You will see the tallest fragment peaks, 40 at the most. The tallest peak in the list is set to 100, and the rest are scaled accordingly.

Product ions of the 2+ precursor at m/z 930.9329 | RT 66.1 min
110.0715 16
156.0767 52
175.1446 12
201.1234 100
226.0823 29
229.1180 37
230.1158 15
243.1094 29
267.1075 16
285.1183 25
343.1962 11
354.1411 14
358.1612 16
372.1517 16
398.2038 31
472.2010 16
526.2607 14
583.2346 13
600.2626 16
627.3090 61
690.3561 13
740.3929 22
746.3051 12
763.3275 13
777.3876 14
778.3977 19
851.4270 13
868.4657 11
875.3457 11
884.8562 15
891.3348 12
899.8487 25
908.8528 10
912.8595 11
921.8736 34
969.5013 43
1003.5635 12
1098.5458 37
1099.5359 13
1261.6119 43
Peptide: DIENQYETQITQIEH
Confidence: almost certain
Bond coverage: 12 of 14; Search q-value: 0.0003; Protein: Keratin, type I cytoskeletal 9 (KRT9, P35527); Organism: Homo sapiens; Neutral mass: 1859.851 Da; Cleavage: one end was not made by the enzyme; Order not shown by the fragments: D1-I2, T8-Q9
Fragment ions:
| m/z | ion |
|---|---|
| 110.0715 | Imm-H |
| 156.0767 | y1 |
| 201.1234 | a2 |
| 229.1180 | b2 |
| 230.1158 | int TQ |
| 243.1094 | int NQ |
| 267.1075 | y2-H2O |
| 285.1183 | y2 |
| 343.1962 | int TQI |
| 354.1411 | int ENQ-H2O |
| 358.1612 | b3 |
| 372.1517 | int ENQ |
| 398.2038 | y3 |
| 472.2010 | b4 |
| 526.2607 | y4 |
| 583.2346 | b5-NH3 |
| 600.2626 | b5 |
| 627.3090 | y5 |
| 740.3929 | y6 |
| 746.3051 | b6-NH3 |
| 763.3275 | b6 |
| 851.4270 | y7-NH3 |
| 875.3457 | b7-NH3 |
| 969.5013 | y8 |
| 1098.5458 | y9 |
| 1261.6119 | y10 |

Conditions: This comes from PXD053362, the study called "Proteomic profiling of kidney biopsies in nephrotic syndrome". The biological source of the sample is Homo sapiens. Kidney biopsies from children and adults with idiopathic nephrotic syndrome, classified as minimal change disease or focal segmental glomerulosclerosis across three age groups, were laser-microdissected into glomeruli and tubulointerstitium and analysed by label-free proteomics. The aim was to find proteomic patterns related to histological pattern and age. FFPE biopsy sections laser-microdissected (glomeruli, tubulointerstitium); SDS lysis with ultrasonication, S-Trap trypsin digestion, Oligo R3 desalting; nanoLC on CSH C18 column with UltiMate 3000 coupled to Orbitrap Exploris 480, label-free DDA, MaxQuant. Sample details: material: laser-microdissected kidney biopsy tissue (FFPE); clinical group: idiopathic nephrotic syndrome. The peptides result from digestion with trypsin. The fragmentation method was HCD, and the measurements were made on Orbitrap Exploris 480.